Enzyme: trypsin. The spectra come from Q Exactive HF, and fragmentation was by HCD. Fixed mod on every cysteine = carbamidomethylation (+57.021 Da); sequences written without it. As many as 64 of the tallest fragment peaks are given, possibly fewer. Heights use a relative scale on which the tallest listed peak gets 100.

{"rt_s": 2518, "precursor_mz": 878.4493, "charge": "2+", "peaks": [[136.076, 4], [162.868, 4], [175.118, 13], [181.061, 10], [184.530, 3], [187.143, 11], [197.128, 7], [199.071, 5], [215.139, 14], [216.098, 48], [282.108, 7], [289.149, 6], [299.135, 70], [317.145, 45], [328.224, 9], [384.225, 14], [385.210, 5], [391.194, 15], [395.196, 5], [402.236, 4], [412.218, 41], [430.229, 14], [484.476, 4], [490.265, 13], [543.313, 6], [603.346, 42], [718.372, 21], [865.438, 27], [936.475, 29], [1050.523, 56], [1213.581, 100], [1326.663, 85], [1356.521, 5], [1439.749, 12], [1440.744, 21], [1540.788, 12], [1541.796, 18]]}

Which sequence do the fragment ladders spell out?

The precursor appears at m/z 878.4493 with charge 2+; its neutral mass is 1754.884 Da.

y series (read from the C-terminus; start 19.018, water plus a proton):
y1 175.118: +156.100 = R
y3 391.194: +216.076 = a gap that could be D + T, or E + S
y4 490.265: +99.071 = V
y5 603.346: +113.081 = L/I
y6 718.372: +115.026 = D
y7 865.438: +147.066 = F
y8 936.475: +71.037 = A
y9 1050.523: +114.048 = N
y10 1213.581: +163.058 = Y
y11 1326.663: +113.082 = L/I
y12 1439.749: +113.086 = L/I
y13 1540.788: +101.039 = T
From the last y ion to the intact peptide (MH+): 215.10 = a gap that could be N + T, or Q + S

b ladder, starting at 1.007 for a proton, read from the N-terminus:
b2 216.098: +215.091 = a gap that could be N + T, or Q + S
b3 317.145: +101.047 = T
b4 430.229: +113.084 = L/I
b5 543.313: +113.084 = L/I

Combined: [gap 215.091]TLLYNAFDLV[gap 216.076]R. These steps give only the mass of each gap. L stands for leucine or isoleucine, which have the same mass.

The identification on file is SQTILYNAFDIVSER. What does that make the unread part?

SQ accounts for the 215.091 gap (calc. 215.091).
SE accounts for the 216.076 gap (calc. 216.075).
The whole peptide comes to 1754.884 Da, against 1754.884 measured.

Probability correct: 0.99
Labelled peaks: 1213.581 y10 | 1326.663 y11 | 299.135 b3-H2O | 1050.523 y9 | 216.098 b2 | 317.145 b3 | 603.346 y5 | 412.218 b4-H2O | 936.475 y8 | 865.438 y7 | 718.372 y6 | 1440.744 y12 iso1 | 1541.796 y13 iso1 | 391.194 y3 | 430.229 b4 | 215.139 int. TI | 175.118 y1 | 490.265 y4 | 1439.749 y12 | 1540.788 y13 | 187.143 int. TI-CO | 328.224 int. TIL | 197.128 int. TI-H2O | 543.313 b5 | 289.149 a3 | 199.071 b2-NH3 | 402.236 a4 | 136.076 Imm-Y